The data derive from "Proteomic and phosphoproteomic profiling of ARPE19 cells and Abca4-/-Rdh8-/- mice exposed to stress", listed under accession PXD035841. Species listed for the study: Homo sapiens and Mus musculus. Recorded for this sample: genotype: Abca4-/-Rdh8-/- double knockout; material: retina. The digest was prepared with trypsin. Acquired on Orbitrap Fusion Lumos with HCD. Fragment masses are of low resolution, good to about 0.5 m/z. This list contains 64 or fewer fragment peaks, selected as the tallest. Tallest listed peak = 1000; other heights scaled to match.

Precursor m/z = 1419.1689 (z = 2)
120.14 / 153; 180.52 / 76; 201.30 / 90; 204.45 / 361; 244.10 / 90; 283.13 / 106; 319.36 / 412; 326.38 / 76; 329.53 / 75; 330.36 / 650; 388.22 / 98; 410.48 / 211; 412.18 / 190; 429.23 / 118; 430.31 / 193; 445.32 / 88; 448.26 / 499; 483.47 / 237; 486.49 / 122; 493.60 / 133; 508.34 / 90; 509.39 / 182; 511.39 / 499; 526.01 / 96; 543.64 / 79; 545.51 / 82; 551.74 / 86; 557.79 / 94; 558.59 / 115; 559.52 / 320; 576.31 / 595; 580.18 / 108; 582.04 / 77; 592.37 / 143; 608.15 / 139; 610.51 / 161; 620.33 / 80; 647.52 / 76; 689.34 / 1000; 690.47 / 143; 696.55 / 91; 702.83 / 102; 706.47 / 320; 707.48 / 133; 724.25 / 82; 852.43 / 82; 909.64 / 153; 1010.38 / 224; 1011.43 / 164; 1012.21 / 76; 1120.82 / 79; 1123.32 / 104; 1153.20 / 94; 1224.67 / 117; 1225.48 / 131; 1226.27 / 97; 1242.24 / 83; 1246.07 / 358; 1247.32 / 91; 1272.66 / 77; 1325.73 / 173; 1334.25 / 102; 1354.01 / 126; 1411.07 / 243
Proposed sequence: VTFYVNENGQC[Carbamidomethyl]SLTTITGYLQEDGK [almost certain, 99%]
Modified residues: carbamidomethylation on C11
Theoretical neutral mass: 2836.3225 Da
Error: +0.2 ppm
Bonds covered: 15 of 24
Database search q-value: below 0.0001
Precursor neutral mass: 2836.323 Da
Residues whose order the peaks leave open: V1-T2, E7-L13, T15-I16, G24-K25
Peak labels:
120.14 / 153 F immonium; 180.52 / 76 none; 201.30 / 90 b2; 204.45 / 361 y2; 244.10 / 90 none; 283.13 / 106 none; 319.36 / 412 y3; 326.38 / 76 none; 329.53 / 75 none; 330.36 / 650 b3-H2O; 388.22 / 98 none; 410.48 / 211 none; 412.18 / 190 none; 429.23 / 118 none; 430.31 / 193 y4-H2O; 445.32 / 88 none; 448.26 / 499 y4; 483.47 / 237 a4; 486.49 / 122 none; 493.60 / 133 none; 508.34 / 90 none; 509.39 / 182 none; 511.39 / 499 b4; 526.01 / 96 none; 543.64 / 79 none; 545.51 / 82 none; 551.74 / 86 none; 557.79 / 94 none; 558.59 / 115 none; 559.52 / 320 none; 576.31 / 595 y5; 580.18 / 108 none; 582.04 / 77 none; 592.37 / 143 b5-H2O; 608.15 / 139 none; 610.51 / 161 b5; 620.33 / 80 none; 647.52 / 76 none; 689.34 / 1000 y6; 690.47 / 143 y6+i; 696.55 / 91 a6; 702.83 / 102 none; 706.47 / 320 b6-H2O; 707.48 / 133 none; 724.25 / 82 b6; 852.43 / 82 y7; 909.64 / 153 y8; 1010.38 / 224 y9; 1011.43 / 164 y9+i; 1012.21 / 76 none; 1120.82 / 79 none; 1123.32 / 104 none; 1153.20 / 94 none; 1224.67 / 117 y11; 1225.48 / 131 none; 1226.27 / 97 none; 1242.24 / 83 none; 1246.07 / 358 y22(2+); 1247.32 / 91 none; 1272.66 / 77 none; 1325.73 / 173 y12; 1334.25 / 102 none; 1354.01 / 126 none; 1411.07 / 243 prec-NH3(2+)